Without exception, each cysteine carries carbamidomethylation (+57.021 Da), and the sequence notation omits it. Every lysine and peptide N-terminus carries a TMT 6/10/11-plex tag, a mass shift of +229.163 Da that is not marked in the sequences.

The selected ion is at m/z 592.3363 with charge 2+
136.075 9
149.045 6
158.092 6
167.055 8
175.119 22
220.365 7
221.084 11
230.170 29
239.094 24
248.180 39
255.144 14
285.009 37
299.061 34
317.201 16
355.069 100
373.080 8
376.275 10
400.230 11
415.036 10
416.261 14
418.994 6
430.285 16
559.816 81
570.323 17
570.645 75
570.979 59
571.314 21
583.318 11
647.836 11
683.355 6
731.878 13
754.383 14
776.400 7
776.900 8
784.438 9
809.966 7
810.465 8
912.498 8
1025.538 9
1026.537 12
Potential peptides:
#1 SLPAGEQPR (0.99)
Modified residues: only the fixed ones
Chemical formula: C48[13C]4H87N14[15N]O16
Error: +1.7 ppm
Matched intensity: 18%
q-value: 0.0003
Neutral mass: 1182.658 Da
Explained peaks: y1-NH3 = 158.092; y1 = 175.119; intact tag = 230.170; y2-NH3 = 255.144; b1 = 317.201; y3 = 400.230; b2 = 430.285; y7 = 754.383; b6 = 784.438; b7 = 912.498

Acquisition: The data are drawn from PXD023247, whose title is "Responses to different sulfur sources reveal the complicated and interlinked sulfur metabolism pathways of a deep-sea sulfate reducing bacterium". The sample was prepared from Oceanidesulfovibrio marinus. The sample: run type: fraction series; strain: CS1; material: cells. Protease: trypsin. Mass spectrometer Q Exactive Plus, fragmentation HCD.